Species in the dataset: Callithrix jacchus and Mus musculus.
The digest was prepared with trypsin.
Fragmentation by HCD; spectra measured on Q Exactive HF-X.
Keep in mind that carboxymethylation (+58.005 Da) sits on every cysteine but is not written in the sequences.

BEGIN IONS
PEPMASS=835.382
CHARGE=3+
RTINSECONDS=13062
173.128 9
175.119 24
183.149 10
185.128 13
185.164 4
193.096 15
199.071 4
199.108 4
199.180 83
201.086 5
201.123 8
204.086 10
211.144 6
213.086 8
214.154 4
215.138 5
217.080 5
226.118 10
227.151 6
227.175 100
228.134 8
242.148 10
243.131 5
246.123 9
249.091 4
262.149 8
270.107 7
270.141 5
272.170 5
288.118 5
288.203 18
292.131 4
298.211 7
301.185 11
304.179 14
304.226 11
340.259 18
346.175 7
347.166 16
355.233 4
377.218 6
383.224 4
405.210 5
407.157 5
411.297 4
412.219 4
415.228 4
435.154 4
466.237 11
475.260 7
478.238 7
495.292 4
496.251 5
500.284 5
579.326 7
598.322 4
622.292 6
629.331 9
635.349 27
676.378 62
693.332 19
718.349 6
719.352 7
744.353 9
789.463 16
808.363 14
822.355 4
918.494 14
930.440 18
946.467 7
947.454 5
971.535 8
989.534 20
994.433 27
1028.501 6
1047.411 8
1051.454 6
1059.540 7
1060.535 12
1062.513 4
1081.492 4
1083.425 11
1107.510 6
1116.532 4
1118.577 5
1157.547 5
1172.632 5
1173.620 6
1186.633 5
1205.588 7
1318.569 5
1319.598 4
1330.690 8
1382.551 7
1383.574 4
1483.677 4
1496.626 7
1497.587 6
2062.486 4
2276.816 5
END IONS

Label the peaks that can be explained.
y1 +R = 175.119; y3 +GD = 347.166; y4 +K = 475.260; y5 +M[+15.9949] = 622.292; y6 +A = 693.332; y7 +D = 808.363; y8 +W = 994.433; y9 +I = 1107.510; y12 +NCN = 1496.626; y13++ +F = 822.355; y17++ = 1047.411; b2 +LL = 227.175; b3 +L = 340.259; b4 +A = 411.297; y6-CH4SO = 629.331; y8-CH4SO = 930.440; a2 = 199.180; LAG internal = 242.148; AGY internal = 292.131; LLA internal = 298.211; LLAG internal = 355.233; LAGY internal = 405.210; AGYD internal = 407.157

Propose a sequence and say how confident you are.
LLLAGYDDFNCNIWDAM[+15.9949]KGDR
Probability: 0.99
Further peaks fit a co-eluting peptide: GGPGGGLIIIDSMPDIR, charge 2, m/z 834.45; its peaks: y2 = 288.203; b7 = 496.251; y4 = 500.284; y6 = 718.349; y8 = 946.467; y10 = 1172.632